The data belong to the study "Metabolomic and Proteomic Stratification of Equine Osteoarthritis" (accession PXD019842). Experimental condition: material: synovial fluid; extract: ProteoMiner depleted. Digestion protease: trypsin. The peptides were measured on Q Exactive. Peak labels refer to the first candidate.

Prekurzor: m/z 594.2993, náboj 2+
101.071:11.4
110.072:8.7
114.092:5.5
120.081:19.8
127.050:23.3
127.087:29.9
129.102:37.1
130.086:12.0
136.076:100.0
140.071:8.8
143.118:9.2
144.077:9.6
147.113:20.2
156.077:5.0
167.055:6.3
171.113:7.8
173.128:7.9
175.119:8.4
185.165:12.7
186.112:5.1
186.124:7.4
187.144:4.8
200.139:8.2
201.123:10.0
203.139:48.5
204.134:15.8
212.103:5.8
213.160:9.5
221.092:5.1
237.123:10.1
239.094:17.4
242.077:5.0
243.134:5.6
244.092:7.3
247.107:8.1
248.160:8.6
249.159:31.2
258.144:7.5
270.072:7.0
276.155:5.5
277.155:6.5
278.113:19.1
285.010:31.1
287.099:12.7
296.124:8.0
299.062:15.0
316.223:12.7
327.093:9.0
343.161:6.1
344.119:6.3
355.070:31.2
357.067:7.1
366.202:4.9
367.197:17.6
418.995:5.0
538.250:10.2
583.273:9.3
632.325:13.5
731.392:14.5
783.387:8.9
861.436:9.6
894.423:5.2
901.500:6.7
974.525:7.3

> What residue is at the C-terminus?
Lysine, written K.

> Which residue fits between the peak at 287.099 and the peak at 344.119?
gap=57.020; residue=glycine (G); residue mass=57.021

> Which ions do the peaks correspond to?
147.11 (y1+), 276.16 (y2+), 632.33 (y5+), 731.39 (y6+), 366.20 (y6++), 901.50 (y8+), 287.10 (b3+), 344.12 (b4+), 129.10 (y1-H2O+), 130.09 (y1-NH3+), 258.14 (y2-H2O+), 270.07 (b3-NH3+), 327.09 (b4-NH3+), 894.42 (b9-H2O+), 144.08 (a2+), 101.07 (imm. Q)

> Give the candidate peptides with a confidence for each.
1. GNDGLVDQLEK (0.99)

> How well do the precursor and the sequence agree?
m/z calculated: 594.2988. Resulting error: +0.9 ppm.

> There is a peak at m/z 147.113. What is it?
The peak at m/z 147.113 is y1+: the last residue (K), charge 1+.

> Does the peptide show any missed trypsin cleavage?
No.

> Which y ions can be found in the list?
y1, y2, y5, y6 and y8.